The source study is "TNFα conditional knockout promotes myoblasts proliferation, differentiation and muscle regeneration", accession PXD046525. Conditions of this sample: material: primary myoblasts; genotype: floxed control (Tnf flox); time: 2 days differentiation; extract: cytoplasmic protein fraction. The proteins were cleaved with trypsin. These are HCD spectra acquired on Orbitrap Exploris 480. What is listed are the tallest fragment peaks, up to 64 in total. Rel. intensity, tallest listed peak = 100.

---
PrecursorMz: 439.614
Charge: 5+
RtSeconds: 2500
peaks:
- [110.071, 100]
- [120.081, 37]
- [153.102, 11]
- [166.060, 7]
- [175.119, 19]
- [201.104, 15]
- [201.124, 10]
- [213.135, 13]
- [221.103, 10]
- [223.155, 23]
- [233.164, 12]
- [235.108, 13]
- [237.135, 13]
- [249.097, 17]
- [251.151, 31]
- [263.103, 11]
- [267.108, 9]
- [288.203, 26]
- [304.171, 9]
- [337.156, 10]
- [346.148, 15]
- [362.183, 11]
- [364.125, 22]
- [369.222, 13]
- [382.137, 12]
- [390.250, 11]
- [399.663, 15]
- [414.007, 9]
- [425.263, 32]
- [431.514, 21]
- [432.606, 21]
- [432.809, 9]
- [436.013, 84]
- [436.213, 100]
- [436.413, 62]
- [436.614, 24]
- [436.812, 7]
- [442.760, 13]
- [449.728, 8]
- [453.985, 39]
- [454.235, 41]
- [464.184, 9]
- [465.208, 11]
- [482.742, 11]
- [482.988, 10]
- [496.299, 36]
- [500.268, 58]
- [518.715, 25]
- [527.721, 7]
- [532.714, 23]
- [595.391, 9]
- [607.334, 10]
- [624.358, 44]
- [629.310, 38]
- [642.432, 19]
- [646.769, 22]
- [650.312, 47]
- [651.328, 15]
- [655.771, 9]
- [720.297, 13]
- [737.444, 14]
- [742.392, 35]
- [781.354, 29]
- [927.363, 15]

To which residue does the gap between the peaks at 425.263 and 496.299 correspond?
Gap of 71.036 observed, consistent with residue mass 71.037 for alanine (A).

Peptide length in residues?
The peptide has 17 residues.

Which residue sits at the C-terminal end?
Arginine, written R.

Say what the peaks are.
- y1 +R, 175.119
- y2 +L, 288.203
- y3 +H, 425.263
- y3++, 213.135
- y4 +A, 496.299
- y5 +Q, 624.358
- y6 +I, 737.444
- y6++, 369.222
- y7++ +F, 442.760
- y8++ +D, 500.268
- b2 +EH, 267.108
- b3 +D, 382.137
- b10++, 655.771
- y5-NH3, 607.334
- y5-NH3++, 304.171
- b2-H2O, 249.097
- b3-H2O, 364.125
- b6-H2O++, 399.663
- b7-H2O, 927.363
- b7-H2O++, 464.184
- b8-H2O++, 532.714
- b10-H2O++, 646.769
- b11-H2O++, 720.297
- precursor-H2O^5, 436.013
- precursor-NH3^5, 436.213
- int(HL-CO), 223.155
- int(DF-CO), 235.108
- int(HL), 251.151
- int(DF), 263.103
- Imm-H, 110.071
- Imm-F, 120.081
- precursor-NH3^5 iso1, 436.413
- precursor-NH3^5 iso2, 436.614
- precursor-NH3^5 iso3, 436.812

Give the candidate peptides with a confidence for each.
EHDYRDEHLDFIQAHLR (prob. 0.99)

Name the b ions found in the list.
b2, b3 and b10.

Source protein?
Cytoplasmic dynein 1 light intermediate chain 2 (Dync1li2, Q6PDL0), residues 243 to 259.

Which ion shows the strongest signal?
It is Imm-H at m/z 110.071: the immonium ion of histidine.